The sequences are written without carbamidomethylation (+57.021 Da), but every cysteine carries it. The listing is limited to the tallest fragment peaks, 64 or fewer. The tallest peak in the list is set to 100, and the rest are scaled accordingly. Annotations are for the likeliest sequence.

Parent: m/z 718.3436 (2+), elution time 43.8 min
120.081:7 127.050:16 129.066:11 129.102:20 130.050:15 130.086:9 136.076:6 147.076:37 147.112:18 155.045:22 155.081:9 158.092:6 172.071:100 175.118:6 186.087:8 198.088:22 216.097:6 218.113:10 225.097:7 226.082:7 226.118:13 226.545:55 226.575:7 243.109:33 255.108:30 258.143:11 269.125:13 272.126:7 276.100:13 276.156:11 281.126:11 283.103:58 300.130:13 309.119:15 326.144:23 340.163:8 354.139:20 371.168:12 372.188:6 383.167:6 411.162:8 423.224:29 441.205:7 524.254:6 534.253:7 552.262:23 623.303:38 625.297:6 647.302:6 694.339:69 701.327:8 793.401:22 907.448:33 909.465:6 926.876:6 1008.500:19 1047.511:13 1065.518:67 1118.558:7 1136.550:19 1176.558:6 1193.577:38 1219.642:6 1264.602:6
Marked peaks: y1 +K (147.112), y2 +E (276.156), y3 +F (423.224), y4 +E (552.262), y5 +A (623.303), y6 +A (694.339), y7 +V (793.401), y8 +N (907.448), y9 +T (1008.500), y10 +G (1065.518), y11 +A (1136.550), y12 +G (1193.577), y13 +A (1264.602), b2 +GN (172.071), b3 +A (243.109), b4 +G (300.130), b5 +A (371.168), y1-H2O (129.102), y1-NH3 (130.086), y2-H2O (258.143), y4-H2O (534.253), y10-H2O (1047.511), y10-H2O 2+ (524.254), y11-H2O (1118.558), y12-NH3 (1176.558), b2-NH3 (155.045), b3-H2O (225.097), b3-NH3 (226.082), b4-NH3 (283.103), b5-NH3 (354.139), b6-NH3 (411.162), internal AG (129.066), internal NA-CO (158.092), internal NA (186.087), internal TN-H2O (198.088), internal TN (216.097), internal AAE (272.126), internal GTNV (372.188), Imm-F (120.081)
Potential peptides:
1. GNAGAGTNVAAEFEK (0.99)
Mods: none
Molecular formula: C60H94N18O23
Calculated monoisotopic mass: 1434.6739 Da
Error: -0.9 ppm
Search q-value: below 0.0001
Source protein: CRISPR system Cms protein Csm2 (Ferpe_1553, H9UDM7)
Location: 8-22
Taxon: Fervidobacterium pennivorans

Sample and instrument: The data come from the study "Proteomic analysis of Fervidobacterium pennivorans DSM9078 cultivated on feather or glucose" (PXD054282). In terms of species, the sample is from Fervidobacterium pennivorans DSM 9078. Sample conditions: strain: DSM 9078; genome: CP003260. The protein sample was treated with trypsin for digestion. The spectra were recorded on Orbitrap Exploris 480.